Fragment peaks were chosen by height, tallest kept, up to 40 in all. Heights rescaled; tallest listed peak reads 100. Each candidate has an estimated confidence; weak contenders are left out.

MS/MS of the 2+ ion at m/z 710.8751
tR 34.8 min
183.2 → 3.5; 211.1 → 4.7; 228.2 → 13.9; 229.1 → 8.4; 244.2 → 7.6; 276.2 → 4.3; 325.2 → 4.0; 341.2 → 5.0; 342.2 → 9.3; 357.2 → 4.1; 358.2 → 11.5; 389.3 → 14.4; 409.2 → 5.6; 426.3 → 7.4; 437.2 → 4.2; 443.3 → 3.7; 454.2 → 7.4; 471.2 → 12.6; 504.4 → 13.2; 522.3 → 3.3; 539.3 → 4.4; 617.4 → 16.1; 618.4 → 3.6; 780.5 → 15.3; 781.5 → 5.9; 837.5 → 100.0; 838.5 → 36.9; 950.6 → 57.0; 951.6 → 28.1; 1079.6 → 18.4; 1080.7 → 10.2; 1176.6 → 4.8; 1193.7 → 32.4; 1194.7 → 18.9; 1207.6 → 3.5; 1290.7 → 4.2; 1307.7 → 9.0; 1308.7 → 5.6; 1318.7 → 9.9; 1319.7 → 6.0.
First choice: INNELGYIDITR
Confidence: confident, 99%
Runners-up: none found
Mods: none | Calculated mass: 1419.7358 Da | Error: -0.1 ppm | Matched intensity: 84% | Backbone bonds with an ion: 10 of 11 | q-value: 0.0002 | Residues whose order the peaks leave open: T11-R12
Identified fragments:
183.2 → 3.5 <n/a>; 211.1 → 4.7 <b2-NH3>; 228.2 → 13.9 <b2>; 229.1 → 8.4 <n/a>; 244.2 → 7.6 <n/a>; 276.2 → 4.3 <y2>; 325.2 → 4.0 <b3-NH3>; 341.2 → 5.0 <n/a>; 342.2 → 9.3 <b3>; 357.2 → 4.1 <n/a>; 358.2 → 11.5 <n/a>; 389.3 → 14.4 <y3>; 409.2 → 5.6 <n/a>; 426.3 → 7.4 <n/a>; 437.2 → 4.2 <n/a>; 443.3 → 3.7 <a4>; 454.2 → 7.4 <b4-NH3>; 471.2 → 12.6 <b4>; 504.4 → 13.2 <y4>; 522.3 → 3.3 <n/a>; 539.3 → 4.4 <n/a>; 617.4 → 16.1 <y5>; 618.4 → 3.6 <y5 13C>; 780.5 → 15.3 <y6>; 781.5 → 5.9 <y6 13C>; 837.5 → 100.0 <y7>; 838.5 → 36.9 <y7 13C>; 950.6 → 57.0 <y8>; 951.6 → 28.1 <y8 13C>; 1079.6 → 18.4 <y9>; 1080.7 → 10.2 <y9 13C>; 1176.6 → 4.8 <y10-NH3>; 1193.7 → 32.4 <y10>; 1194.7 → 18.9 <y10 13C>; 1207.6 → 3.5 <n/a>; 1290.7 → 4.2 <y11-NH3>; 1307.7 → 9.0 <y11>; 1308.7 → 5.6 <y11 13C>; 1318.7 → 9.9 <n/a>; 1319.7 → 6.0 <n/a>.

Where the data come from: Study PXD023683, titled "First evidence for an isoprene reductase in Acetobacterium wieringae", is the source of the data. Sample details: organism: enrichment culture (Acetobacterium wieringae and Comamonas sp.); material: cells; medium: H2/bicarbonate minimal medium; treatment: isoprene; time: 10 days. Proteolysis was carried out with trypsin. Fragmentation: HCD; instrument: Orbitrap Fusion Lumos. MS2 resolution: low (0.5 m/z tolerance).